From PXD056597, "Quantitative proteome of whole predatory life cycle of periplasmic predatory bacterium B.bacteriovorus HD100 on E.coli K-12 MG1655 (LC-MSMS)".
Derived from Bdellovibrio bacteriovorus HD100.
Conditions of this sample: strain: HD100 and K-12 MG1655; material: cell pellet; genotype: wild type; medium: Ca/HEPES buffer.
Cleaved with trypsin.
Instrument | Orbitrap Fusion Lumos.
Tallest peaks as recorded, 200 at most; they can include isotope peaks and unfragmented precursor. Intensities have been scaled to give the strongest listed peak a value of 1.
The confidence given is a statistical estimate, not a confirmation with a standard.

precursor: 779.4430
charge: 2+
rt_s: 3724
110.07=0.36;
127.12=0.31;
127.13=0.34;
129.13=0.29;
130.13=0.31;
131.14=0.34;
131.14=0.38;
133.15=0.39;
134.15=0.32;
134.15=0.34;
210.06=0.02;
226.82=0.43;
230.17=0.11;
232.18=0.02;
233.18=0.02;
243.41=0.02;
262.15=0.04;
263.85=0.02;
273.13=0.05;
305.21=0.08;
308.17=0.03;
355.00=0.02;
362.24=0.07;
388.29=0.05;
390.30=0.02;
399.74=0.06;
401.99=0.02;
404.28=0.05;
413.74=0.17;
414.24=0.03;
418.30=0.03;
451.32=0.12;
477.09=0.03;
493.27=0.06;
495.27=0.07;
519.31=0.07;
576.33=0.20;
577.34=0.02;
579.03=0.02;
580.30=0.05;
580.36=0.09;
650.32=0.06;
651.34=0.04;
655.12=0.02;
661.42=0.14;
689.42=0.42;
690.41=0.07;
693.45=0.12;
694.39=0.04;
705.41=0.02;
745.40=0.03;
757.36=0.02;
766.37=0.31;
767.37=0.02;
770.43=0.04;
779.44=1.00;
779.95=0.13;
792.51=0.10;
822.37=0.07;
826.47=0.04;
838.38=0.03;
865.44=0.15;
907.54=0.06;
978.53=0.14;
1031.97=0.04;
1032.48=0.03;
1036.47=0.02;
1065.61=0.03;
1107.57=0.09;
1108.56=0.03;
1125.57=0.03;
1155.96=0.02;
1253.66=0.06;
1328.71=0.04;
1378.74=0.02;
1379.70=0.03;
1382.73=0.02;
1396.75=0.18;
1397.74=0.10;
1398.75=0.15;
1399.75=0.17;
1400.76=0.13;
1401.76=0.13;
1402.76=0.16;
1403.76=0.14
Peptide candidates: {"(tmtpro)-GMSADVLEK(tmtpro)": 0.99}
Mods: a TMTpro tag on the N-terminus and a TMTpro tag on K9 | Precursor error: -0.9 ppm | Bonds covered: 8 of 8 | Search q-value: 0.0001 | Protein match: histidine kinase (Bd0216, Q6MR81) | Location: 583-591 | Taxon: Bdellovibrio bacteriovorus | Measured neutral mass: 1556.871 Da | Order taken from the database: none
Marked peaks: [(779.44, "parent 2+"), (133.15, "reporter ion"), (131.14, "reporter ion"), (127.13, "reporter ion"), (131.14, "reporter ion"), (134.15, "reporter ion"), (134.15, "reporter ion"), (127.12, "reporter ion"), (766.37, "b_5"), (130.13, "reporter ion"), (129.13, "reporter ion"), (865.44, "b_6"), (978.53, "b_7"), (779.95, "parent 2+ iso1"), (451.32, "y_1"), (693.45, "y_3"), (792.51, "y_4"), (1107.57, "b_8"), (580.36, "y_2"), (305.21, "tag ion"), (362.24, "b_1"), (493.27, "b_2"), (907.54, "y_5"), (580.30, "b_3"), (770.43, "parent-H2O 2+"), (651.34, "b_4"), (1065.61, "y_7"), (1108.56, "b_8 iso1"), (767.37, "b_5 iso1")]